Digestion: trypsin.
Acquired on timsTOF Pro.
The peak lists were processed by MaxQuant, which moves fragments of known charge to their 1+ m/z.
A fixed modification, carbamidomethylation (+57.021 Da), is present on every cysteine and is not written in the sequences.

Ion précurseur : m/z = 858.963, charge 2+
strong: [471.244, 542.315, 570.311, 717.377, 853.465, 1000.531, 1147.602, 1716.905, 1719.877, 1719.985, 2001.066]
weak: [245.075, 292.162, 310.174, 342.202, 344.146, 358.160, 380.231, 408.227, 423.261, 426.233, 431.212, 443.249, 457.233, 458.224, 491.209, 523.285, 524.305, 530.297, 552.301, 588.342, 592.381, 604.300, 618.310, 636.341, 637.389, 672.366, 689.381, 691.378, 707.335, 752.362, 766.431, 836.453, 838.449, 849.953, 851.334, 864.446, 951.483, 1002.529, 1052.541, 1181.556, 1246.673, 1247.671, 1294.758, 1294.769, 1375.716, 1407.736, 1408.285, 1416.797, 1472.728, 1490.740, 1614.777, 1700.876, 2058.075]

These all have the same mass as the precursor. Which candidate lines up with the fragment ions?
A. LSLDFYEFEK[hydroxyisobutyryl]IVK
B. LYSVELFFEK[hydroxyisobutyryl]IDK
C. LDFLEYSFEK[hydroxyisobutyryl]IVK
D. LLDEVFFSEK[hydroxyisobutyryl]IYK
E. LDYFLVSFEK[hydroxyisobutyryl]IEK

Option D.

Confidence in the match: 90%
Interpreted peaks:
m/z 310.174: y2 +YK
m/z 423.261: y3 +I
m/z 637.389: y4 +K[hydroxyisobutyryl]
m/z 766.431: y5 +E
m/z 853.465: y6 +S
m/z 1000.531: y7 +F
m/z 1147.602: y8 +F
m/z 1246.673: y9 +V
m/z 1375.716: y10 +E
m/z 1490.740: y11 +D
m/z 342.202: b3 +LLD
m/z 471.244: b4 +E
m/z 570.311: b5 +V
m/z 717.377: b6 +F
m/z 864.446: b7 +F
m/z 951.483: b8 +S
m/z 1407.736: b11 +EK[hydroxyisobutyryl]I
m/z 1472.728: y11-18
m/z 552.301: b5-18
m/z 443.249: a4
m/z 542.315: a5
m/z 689.381: a6
m/z 836.453: a7
m/z 849.953: precursor-18^2
m/z 1716.905: precursor
m/z 245.075: int(DE)
m/z 344.146: int(DEV)
m/z 358.160: int(LDE)
m/z 431.212: int(SEK[hydroxyisobutyryl])
m/z 491.209: int(DEVF)
m/z 1247.671: y9 isotope